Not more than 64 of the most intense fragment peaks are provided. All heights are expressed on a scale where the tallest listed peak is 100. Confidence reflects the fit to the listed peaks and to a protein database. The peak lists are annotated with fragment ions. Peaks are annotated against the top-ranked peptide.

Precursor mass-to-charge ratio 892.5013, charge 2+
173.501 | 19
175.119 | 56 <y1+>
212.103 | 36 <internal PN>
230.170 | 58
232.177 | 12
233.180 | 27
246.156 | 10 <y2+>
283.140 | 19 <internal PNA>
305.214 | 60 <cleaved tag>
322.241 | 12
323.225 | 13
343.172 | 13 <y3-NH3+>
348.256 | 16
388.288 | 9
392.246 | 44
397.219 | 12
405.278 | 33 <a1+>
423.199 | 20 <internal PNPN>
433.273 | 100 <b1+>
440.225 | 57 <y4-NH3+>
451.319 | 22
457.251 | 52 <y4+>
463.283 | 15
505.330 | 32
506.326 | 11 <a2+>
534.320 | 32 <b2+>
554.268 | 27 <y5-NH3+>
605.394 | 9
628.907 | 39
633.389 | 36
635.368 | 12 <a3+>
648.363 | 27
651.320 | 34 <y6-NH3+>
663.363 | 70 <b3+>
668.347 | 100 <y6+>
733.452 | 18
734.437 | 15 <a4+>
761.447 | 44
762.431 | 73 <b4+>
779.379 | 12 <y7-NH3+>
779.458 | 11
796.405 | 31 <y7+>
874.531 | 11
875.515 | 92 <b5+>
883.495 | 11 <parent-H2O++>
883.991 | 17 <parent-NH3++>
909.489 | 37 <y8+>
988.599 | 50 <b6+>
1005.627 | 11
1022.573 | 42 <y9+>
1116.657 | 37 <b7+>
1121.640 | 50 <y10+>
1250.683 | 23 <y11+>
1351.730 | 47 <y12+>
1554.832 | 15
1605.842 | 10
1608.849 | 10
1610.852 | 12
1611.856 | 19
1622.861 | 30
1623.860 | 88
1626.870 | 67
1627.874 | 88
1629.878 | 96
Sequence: [TMTpro]-QTEVLLQPNPNAR (almost certain)
Bonds covered: 10 of 12
Precursor neutral mass: 1782.988 Da
Order taken from the database: P8-N9, P10-N11

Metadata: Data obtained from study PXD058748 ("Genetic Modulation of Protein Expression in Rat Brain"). Sampled organism(s): Rattus norvegicus. Conditions of this sample: material: whole brain. Protease used: trypsin. MS2 spectra: HCD, acquired on Orbitrap Fusion.